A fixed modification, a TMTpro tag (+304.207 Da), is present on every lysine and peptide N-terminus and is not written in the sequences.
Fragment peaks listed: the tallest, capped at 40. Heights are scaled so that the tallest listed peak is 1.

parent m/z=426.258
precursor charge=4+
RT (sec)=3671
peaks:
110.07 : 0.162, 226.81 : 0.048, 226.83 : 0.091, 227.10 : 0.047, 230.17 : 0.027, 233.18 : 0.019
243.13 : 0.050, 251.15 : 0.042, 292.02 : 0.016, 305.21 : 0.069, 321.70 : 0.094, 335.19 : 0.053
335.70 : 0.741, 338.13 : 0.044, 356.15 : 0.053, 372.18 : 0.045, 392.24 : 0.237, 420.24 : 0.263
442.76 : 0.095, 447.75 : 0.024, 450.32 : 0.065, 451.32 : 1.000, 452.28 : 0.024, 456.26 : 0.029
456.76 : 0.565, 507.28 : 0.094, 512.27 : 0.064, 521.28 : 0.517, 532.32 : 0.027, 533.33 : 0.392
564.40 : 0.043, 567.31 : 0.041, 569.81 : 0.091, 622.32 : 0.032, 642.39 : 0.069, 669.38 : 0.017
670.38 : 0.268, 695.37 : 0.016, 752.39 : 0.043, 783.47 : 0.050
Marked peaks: y1 (451.32), y2 (564.40), b1 (420.24), b2 (533.33), b3 (670.38), b3(2+) (335.70), b4 (783.47), b4(2+) (392.24), b5(2+) (456.76), b6(2+) (521.28), b7(2+) (569.81), b5-H2O(2+) (447.75), b6-H2O(2+) (512.27), a3 (642.39), int. EP (227.10), int. LE (243.13), int. IH (251.15), int. EEP-H2O (338.13), int. EEP (356.15), int. LEE (372.18), H immonium (110.07), cleaved tag (305.21)
Call: DIHLEEPIK
Reliability: 99%
Mods: only the fixed ones; Theoretical neutral mass: 1700.9958 Da; Share of listed intensity explained: 85%; Bonds covered: 8 of 8; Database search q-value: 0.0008; Protein: Large ribosomal subunit protein bL9 (rplI, Q6MRP1); Species: Bdellovibrio bacteriovorus; Neutral mass: 1701.003 Da

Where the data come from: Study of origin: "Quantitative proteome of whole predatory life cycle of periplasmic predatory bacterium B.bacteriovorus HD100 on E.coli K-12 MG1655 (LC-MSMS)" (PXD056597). The biological material was derived from Bdellovibrio bacteriovorus HD100. Experimental condition: strain: HD100 and K-12 MG1655; material: cell pellet; genotype: wild type; medium: Ca/HEPES buffer. For digestion, trypsin was used. Data acquired on Orbitrap Fusion Lumos.